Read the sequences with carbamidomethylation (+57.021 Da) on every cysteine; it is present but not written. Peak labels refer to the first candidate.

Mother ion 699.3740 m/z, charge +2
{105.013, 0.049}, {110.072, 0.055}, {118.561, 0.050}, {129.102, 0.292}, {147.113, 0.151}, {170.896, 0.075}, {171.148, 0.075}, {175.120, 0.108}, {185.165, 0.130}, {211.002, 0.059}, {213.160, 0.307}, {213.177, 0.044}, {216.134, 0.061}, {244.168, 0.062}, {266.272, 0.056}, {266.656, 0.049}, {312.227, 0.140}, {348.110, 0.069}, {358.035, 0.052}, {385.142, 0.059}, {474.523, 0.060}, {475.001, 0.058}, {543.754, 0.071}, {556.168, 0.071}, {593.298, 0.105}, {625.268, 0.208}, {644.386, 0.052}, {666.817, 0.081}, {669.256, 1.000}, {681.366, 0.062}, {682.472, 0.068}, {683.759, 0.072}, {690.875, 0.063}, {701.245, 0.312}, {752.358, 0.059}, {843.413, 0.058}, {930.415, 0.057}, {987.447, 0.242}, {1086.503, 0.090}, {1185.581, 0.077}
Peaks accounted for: y1 +K (147.113) | y8 (930.415) | y9 +G (987.447) | y10 +V (1086.503) | y10^2+ (543.754) | y11 +V (1185.581) | y11^2+ (593.298) | b2 +LV (213.160) | b3 +V (312.227) | y1-H2O (129.102) | a2 (185.165) | imm H (110.072)
Proposed peptide: LVVVGSHTSDQQK 0.90
Modifications: none
Precursor error: +1.7 ppm
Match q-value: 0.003
Precursor neutral mass: 1396.733 Da
Order not shown by the fragments: L1-V2, S6-Q12

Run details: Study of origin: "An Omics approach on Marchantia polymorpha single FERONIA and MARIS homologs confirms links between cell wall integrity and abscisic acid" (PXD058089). Sample source (organism): Marchantia polymorpha. The sample: run type: fraction series; material: thallus with rhizoids; pooled conditions: Tak-1, Tak-2, Mpfer-1, Mpmri-1; extract: strong cation exchange fractionation; fraction: SCX fraction 7. Digestion was done with trypsin. Run on Q Exactive Plus, fragmented with HCD.